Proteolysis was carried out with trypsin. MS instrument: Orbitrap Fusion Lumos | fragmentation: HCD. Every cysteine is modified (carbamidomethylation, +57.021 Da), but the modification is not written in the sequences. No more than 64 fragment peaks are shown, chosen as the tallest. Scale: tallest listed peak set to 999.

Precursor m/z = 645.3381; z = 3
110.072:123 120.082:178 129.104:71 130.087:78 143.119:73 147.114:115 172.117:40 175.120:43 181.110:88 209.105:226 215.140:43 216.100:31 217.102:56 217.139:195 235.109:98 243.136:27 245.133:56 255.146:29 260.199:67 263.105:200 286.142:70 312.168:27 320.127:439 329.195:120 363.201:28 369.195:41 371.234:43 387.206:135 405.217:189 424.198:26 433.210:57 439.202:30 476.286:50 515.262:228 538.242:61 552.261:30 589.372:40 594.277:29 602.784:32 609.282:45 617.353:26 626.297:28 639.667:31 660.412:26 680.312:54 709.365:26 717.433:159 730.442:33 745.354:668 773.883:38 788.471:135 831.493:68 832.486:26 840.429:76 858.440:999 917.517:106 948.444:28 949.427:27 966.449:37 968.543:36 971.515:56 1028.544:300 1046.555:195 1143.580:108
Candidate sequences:
1. HATNNAANTAHTLLDELK, 0.99
Mods: none
Chemical formula: C81H132N26O29
Calculated mass: 1932.9654 Da
Intensity explained: 21%
Bonds covered: 11 of 17
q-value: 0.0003
Precursor neutral mass: 1932.992 Da
Stretches of unproven order: H1-A2, T3-N4, N8-A10, L14-E16
Identified fragments: imm(H) at 110.072, y1-H2O at 129.104, y1-NH3 at 130.087, y1 at 147.114, a2 at 181.110, b2 at 209.105, y2 at 260.199, y3-H2O at 371.234, b4 at 424.198, b9-H2O(2+) at 439.202, b5 at 538.242, b11(2+) at 552.261, b12-NH3(2+) at 594.277, b12(2+) at 602.784, b6 at 609.282, y5 at 617.353, parent-NH3(3+) at 639.667, b7 at 680.312, y6 at 730.442, y7 at 831.493, b10-H2O at 948.444, b10-NH3 at 949.427, b10 at 966.449, y8 at 968.543
Probably co-isolated: FDGILTEGEGPR (2+, m/z 645.82): y1 at 175.120, b2 at 263.105, b3 at 320.127, y3 at 329.195, b4 at 433.210, y5 at 515.262, y7 at 745.354, y8 at 858.440, y10 at 1028.544, y11 at 1143.580